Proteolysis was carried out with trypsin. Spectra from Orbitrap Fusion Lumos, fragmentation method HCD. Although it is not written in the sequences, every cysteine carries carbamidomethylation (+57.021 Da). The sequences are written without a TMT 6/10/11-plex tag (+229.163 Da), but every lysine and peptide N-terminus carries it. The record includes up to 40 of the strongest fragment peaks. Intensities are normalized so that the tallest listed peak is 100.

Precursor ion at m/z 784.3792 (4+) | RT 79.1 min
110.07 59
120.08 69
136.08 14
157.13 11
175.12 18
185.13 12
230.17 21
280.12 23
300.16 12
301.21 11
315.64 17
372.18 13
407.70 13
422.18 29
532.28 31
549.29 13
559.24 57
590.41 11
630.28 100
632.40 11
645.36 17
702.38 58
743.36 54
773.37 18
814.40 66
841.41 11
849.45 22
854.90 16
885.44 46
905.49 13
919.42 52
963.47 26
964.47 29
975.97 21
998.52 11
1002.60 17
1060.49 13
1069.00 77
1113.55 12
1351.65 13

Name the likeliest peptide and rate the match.
AACLGFATDNTHGYEIADLAAIAHCSR (0.99)

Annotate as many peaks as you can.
[(630.28, "y5"), (1069.00, "b18++"), (120.08, "Imm-F"), (814.40, "y7"), (110.07, "Imm-H"), (702.38, "b5"), (559.24, "y4"), (743.36, "y6"), (919.42, "b15++"), (885.44, "y8"), (532.28, "b3"), (422.18, "y3"), (280.12, "y4++"), (849.45, "b6"), (230.17, "tag ion"), (975.97, "b16++"), (175.12, "y1"), (773.37, "b13++"), (315.64, "y5++"), (645.36, "b4"), (854.90, "b14++"), (136.08, "Imm-Y"), (1351.65, "b11"), (372.18, "y6++"), (1060.49, "b18-NH3++"), (407.70, "y7++"), (1113.55, "y10"), (185.13, "IA internal"), (300.16, "IAD internal"), (998.52, "y9"), (301.21, "b1"), (157.13, "IA-CO internal")]